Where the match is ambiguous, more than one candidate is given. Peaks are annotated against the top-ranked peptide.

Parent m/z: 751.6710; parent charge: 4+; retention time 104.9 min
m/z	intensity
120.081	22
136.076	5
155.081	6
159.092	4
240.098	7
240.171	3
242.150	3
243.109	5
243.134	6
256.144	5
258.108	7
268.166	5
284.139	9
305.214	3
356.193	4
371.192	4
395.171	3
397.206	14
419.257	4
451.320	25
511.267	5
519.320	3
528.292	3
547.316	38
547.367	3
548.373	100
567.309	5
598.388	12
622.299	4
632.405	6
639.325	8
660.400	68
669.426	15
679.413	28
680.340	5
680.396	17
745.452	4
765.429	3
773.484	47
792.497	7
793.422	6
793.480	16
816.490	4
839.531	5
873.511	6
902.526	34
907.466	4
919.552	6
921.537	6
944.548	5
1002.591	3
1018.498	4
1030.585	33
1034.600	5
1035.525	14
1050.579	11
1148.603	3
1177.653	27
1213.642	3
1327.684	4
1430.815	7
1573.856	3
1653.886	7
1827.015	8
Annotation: y1 +K(+304.21) 451.320, y2 +P 548.373, y3 +M 679.413, y4 +I 792.497, y6 +NQ 1034.600, y9 +PWL 1430.815, y13 1827.015, b1 +(+304.21)-N 419.257, b2 +Q 547.316, b3 +L 660.400, b4 +L 773.484, b5 +E 902.526, b6 +Q 1030.585, b7 +F 1177.653, b11 1573.856, b12-NH3 1653.886, a2 519.320, a3 632.405, a6 1002.591, internal-PG 155.081, internal-EQ-H2O 240.098, internal-QL 242.150, internal-NQ 243.109, internal-LE 243.134, internal-PW-CO 256.144, internal-EQ 258.108, internal-PGI 268.166, internal-PW 284.139, internal-LNQ 356.193, internal-LEQ 371.192, internal-PGIE 397.206, internal-PWLN 511.267, internal-PWLNQ 639.325, internal-PGIEPW 680.340, immonium F 120.081, immonium W 159.092, cleaved tag 305.214
Candidate: (+304.21)-NQLLEQFPGIEPWLNQIMPK(+304.21) (prob. 99%)
Mods: a TMTpro tag on the N-terminus and a TMTpro tag on K20
Error: +0.0 ppm
Cleavages seen: 13 of 19
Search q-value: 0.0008
Species: Rattus norvegicus
Observed mass: 3002.655 Da

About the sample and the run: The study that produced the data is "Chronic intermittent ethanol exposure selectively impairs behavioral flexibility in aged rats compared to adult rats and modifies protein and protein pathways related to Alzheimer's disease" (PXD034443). Species of origin: Rattus norvegicus. Recorded for this sample: material: hippocampus; time: aged (70 weeks old at start); tmt mix: ethanol gavage and water gavage rats; fraction: 5. The peptides result from digestion with trypsin. Spectrometer: Q Exactive HF.